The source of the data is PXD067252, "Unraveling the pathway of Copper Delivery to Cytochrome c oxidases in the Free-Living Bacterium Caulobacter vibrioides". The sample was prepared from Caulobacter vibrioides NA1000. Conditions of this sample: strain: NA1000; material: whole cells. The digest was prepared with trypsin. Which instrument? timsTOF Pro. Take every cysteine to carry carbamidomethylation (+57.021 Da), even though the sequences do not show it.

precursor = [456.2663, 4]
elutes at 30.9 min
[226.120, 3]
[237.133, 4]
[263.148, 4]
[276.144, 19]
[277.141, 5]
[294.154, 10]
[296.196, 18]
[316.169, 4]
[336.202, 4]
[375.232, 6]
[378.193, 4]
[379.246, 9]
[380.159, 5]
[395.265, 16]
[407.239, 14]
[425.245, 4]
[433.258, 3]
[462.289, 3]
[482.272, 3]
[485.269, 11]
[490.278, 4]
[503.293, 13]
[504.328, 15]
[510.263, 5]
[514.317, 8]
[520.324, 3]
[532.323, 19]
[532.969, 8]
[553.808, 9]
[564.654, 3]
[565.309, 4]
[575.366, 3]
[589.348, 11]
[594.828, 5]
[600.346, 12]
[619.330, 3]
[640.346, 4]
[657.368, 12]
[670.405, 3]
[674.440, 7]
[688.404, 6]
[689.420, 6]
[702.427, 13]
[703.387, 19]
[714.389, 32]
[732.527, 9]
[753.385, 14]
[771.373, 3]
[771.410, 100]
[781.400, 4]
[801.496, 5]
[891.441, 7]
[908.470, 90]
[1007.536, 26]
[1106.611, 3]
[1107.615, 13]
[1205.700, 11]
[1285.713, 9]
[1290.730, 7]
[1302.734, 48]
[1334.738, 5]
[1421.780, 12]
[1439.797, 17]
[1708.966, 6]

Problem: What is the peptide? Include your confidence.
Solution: LLGVHPVVVHGGGPQISR
Match confidence: almost certain
Not ruled out: none close

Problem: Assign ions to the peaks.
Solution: PQ internal at 226.120, VH internal at 237.133, GVH internal at 294.154, PVV internal at 296.196, VVH internal at 336.202, y3+ at 375.232, PVVV internal at 395.265, LGVH internal at 407.239, VHPV internal at 433.258, y4+ at 503.293, b5+ at 520.324, PVVVH internal at 532.323, y11++ at 553.808, PVVVHG internal at 589.348, y12-NH3++ at 594.828, y5+ at 600.346, y6-NH3+ at 640.346, y6+ at 657.368, y7+ at 714.389, y8+ at 771.410, y9-NH3+ at 891.441, y9+ at 908.470, y10+ at 1007.536, y11+ at 1106.611, y13-NH3+ at 1285.713, y13+ at 1302.734, y14-H2O+ at 1421.780, y14+ at 1439.797, y17+ at 1708.966

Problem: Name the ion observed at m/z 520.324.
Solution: For m/z 520.324, the assignment is b5+: the first 5 residues (LLGVH), charge 1+.

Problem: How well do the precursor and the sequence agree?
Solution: Error -0.7 ppm vs. calculated m/z 456.2666.

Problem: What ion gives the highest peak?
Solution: At m/z 771.410 the ion is y8+, which denotes the last 8 residues (GGGPQISR), charge 1+.

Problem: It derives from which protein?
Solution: Acetylglutamate kinase (argB, B8GYF5), residues 58 to 75.